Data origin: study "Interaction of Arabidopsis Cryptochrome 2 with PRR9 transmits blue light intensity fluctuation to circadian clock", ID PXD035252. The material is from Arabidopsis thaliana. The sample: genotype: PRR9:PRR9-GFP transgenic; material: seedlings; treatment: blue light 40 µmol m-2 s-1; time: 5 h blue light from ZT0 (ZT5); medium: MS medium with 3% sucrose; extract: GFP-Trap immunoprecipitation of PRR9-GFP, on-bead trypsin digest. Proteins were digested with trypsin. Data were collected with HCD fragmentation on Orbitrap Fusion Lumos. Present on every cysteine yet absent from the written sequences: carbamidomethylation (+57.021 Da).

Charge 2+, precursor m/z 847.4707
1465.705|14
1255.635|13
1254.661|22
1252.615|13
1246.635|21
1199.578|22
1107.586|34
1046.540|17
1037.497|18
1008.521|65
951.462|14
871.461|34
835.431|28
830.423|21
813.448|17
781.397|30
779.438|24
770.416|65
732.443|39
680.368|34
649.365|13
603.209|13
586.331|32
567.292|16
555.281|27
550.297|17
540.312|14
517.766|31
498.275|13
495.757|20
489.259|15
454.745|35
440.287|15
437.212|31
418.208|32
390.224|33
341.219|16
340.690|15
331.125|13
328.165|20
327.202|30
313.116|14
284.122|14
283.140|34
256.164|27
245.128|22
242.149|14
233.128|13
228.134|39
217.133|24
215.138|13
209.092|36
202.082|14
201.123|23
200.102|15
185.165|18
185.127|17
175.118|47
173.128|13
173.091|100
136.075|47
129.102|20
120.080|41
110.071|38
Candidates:
1. ALAALFVHTPAGELQR, probability 0.99
Modifications: none; Mass error: -2.5 ppm; Cleavages seen: 9 of 15; Neutral mass: 1692.927 Da
Identified fragments:
110.071: imm. H
120.080: imm. F
175.118: y1
185.127: b2
256.164: b3
327.202: b4
440.287: b5
495.757: y9-H2O 2+
770.416: y7
871.461: y8
1008.521: y9
1107.586: y10
1254.661: y11